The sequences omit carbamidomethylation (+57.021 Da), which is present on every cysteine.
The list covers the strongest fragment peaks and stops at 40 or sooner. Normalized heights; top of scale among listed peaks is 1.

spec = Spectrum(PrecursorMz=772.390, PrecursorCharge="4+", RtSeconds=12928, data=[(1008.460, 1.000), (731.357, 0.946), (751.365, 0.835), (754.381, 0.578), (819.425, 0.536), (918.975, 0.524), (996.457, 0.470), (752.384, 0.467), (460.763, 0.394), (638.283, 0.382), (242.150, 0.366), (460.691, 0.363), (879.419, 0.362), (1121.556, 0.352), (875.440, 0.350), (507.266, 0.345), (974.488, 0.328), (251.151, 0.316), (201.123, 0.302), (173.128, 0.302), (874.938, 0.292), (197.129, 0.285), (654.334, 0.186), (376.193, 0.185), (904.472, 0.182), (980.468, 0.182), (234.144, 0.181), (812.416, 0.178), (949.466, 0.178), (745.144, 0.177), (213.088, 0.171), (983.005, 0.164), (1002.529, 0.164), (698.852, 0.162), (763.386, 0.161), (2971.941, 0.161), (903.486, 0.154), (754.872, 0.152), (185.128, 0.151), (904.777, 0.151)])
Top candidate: LHEEEIQELQAQIQEQHVQIDVDVSK as its M+1 isotope (prob. 90%)
Modified residues: none
Explained intensity: 55%
Species: Homo sapiens
Order not fixed by the main ion series: L1-H2, A11-Q12, I13-Q14, E15-H17, Q19-V24
Fragment matches: y2+ (234.144), y8+ (903.486), y9+ (1002.529), y12++ (698.852), y14++ (819.425), y16++ (918.975), y17++ (983.005), b2+ (251.151), b5+ (638.283), b6+ (751.365), b7+ (879.419), b8+ (1008.460), b9+ (1121.556), b25+++ (980.468), y13-NH3++ (754.381), y15-NH3++ (874.938), y17-NH3++ (974.488), internal-IQ (242.150), y15-NH3++ 13C (875.440)

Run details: The sample comes from Homo sapiens. The study develops improved snoRNA-based (47snoMEN) vectors for gene knock-down and protein replacement in human cells. SILAC proteomics compared the steady-state proteome of a stable U2OS GFP-SMN1 protein replacement line made with the 47snoMEN vector against the parental U2OS line, in three independent experiments with peptide fractionation. Sample conditions: strain: U2OS; material: whole cell lysate; method: SILAC (light vs heavy arginine), Q Exactive Top10 DDA. The protease here was trypsin. Fragmented by HCD.